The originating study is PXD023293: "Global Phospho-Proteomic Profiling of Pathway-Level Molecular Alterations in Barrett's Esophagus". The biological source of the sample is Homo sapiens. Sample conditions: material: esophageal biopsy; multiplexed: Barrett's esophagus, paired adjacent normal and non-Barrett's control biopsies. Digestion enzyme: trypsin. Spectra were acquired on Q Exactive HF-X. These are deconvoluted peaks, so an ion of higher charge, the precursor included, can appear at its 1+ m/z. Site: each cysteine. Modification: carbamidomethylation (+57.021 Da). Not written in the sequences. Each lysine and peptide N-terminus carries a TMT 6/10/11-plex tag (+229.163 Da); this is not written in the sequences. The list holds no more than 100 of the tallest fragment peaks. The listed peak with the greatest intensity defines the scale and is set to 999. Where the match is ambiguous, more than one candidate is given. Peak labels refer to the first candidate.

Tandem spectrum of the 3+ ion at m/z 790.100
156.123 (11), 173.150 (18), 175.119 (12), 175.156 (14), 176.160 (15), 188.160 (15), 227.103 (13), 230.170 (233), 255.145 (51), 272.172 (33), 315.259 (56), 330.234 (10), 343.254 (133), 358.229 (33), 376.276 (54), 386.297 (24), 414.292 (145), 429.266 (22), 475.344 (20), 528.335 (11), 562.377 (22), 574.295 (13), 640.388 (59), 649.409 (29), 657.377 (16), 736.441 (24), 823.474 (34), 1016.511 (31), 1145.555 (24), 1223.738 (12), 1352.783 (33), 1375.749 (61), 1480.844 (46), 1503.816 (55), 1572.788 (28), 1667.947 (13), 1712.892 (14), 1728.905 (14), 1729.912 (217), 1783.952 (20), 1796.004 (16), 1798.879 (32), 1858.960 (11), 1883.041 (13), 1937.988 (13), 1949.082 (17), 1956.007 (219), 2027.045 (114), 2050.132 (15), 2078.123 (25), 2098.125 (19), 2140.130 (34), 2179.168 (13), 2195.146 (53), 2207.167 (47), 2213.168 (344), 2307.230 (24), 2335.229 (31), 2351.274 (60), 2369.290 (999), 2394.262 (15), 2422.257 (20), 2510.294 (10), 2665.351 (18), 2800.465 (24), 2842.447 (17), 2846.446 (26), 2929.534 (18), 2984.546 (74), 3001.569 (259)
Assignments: 175.119 y1 +R, 272.172 y2 +P, 574.295 y5 +SSQ, 1016.511 y9, 1145.555 y10 +E, 1728.905 y13 +PEK, 343.254 b1 +L, 414.292 b2 +A, 640.388 b4 +PE, 1223.738 b7 +PEK, 1352.783 b8 +E, 1480.844 b9 +Q, 255.145 y2-NH3, 1937.988 y15-NH3, 315.259 a1, 386.297 a2, 230.170 whole tag
Proposed sequence: LAPEPEKEQVSQSSQPR (near certain)
Formula: C96[13C]8H172N26[15N]2O34
Calculated monoisotopic mass: 2367.2800 Da
Share of listed intensity explained: 22%
Bonds covered: 9 of 16
Source protein: Specifically androgen-regulated gene protein (SARG, Q9BW04)
Location: 164-180
Observed mass: 2367.278 Da